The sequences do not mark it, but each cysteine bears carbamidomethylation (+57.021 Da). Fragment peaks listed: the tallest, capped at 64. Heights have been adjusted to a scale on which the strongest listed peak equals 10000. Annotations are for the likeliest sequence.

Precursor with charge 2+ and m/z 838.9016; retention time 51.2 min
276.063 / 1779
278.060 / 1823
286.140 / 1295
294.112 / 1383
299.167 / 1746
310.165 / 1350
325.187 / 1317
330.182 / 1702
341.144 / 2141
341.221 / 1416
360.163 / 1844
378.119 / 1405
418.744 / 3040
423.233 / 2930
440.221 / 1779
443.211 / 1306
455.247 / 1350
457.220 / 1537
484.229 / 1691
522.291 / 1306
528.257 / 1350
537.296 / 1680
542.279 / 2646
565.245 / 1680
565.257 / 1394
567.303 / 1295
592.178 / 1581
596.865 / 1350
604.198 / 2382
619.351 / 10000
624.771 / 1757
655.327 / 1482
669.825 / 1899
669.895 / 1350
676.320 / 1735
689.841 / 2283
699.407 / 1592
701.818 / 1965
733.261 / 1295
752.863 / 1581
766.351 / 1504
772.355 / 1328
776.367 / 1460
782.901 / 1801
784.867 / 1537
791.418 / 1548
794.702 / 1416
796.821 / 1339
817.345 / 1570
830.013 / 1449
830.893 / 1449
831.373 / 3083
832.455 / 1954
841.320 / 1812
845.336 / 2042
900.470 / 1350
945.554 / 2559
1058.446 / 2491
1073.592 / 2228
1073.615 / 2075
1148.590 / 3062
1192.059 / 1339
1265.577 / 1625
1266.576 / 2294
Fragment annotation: 423.23: y3+ +TFR; 522.29: y4+ +V; 619.35: y5+ +P; 832.46: y7+ +NV; 945.55: y8+ +I; 1073.62: y9+ +Q; 537.30: y9++; 752.86: y13++; 604.20: b6+; 845.34: b8+ +QI; 1058.45: b10+ +NV; 817.35: a8+
Likeliest peptide: GDCDGVQINVPVTFR
ID confidence: good, 90%
Monoisotopic mass: 1675.7988 Da | Neutral mass: 1675.789 Da | Order not fixed by the main ion series: G1-D2, C3-V6, N9-V10, T13-R15

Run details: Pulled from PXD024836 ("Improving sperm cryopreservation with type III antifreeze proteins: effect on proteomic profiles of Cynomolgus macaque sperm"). Sample details: organism: Macaca fascicularis; material: sperm. Proteins were proteolysed with trypsin. The experiment used timsTOF Pro as its mass spectrometer.